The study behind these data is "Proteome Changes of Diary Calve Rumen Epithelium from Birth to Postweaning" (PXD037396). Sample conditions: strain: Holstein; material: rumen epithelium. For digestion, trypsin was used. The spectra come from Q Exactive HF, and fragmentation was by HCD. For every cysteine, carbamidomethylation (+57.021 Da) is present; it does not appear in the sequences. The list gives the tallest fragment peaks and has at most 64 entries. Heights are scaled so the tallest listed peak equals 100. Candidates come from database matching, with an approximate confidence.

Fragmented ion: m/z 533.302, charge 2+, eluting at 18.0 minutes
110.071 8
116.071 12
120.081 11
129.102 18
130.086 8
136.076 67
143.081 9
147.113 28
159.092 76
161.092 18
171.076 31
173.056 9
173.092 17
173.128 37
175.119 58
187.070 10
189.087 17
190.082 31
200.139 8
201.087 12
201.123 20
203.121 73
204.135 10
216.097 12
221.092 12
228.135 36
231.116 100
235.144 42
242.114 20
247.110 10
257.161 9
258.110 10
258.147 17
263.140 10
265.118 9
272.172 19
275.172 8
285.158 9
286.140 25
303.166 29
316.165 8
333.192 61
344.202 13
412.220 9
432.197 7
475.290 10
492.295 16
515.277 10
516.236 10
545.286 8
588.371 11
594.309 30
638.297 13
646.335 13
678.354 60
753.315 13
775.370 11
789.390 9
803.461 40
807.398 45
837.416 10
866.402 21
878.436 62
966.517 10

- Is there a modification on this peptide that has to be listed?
  No, none.

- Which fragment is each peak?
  {"imm. Y": 136.076, "a2": 235.144, "y7": 803.461, "y1": 147.113, "y1-18": 129.102, "y2-17": 258.147, "y5": 588.371, "b2": 263.140, "y8": 966.517, "y4": 475.290, "y2-18": 257.161, "y2": 275.172, "y1-17": 130.086}

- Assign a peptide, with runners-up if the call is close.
  VYSQLTVQK
Certainty: 99%
Apparently also in the isolation window: STAEGEAFVR, 2+, precursor 533.76. Ions: y1 175.119, b2 189.087, y4 492.295, y6 678.354, y7 807.398, y8 878.436